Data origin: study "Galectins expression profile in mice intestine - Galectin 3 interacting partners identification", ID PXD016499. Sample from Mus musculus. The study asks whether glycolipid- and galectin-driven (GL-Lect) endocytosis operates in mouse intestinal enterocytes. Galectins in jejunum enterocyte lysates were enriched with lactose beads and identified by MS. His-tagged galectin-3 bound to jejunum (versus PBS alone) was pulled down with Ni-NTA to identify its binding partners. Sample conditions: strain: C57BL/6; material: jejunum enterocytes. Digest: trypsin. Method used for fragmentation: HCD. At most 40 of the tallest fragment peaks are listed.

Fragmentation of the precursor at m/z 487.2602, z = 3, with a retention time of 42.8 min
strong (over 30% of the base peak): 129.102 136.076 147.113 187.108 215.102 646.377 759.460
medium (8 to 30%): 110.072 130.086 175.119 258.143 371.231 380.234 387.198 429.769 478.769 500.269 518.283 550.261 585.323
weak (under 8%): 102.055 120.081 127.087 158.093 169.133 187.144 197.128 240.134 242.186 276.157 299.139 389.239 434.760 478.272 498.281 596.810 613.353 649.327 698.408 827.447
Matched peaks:
147.113: y1 +K
371.231: b3 +ELK
500.269: b4 +E
129.102: y1-H2O
130.086: y1-NH3
258.143: y5-H2O++
102.055: a1
Top candidate: ELKEQLGESIDAK [about even, 50%]; or another sequence or form [about even, 50%]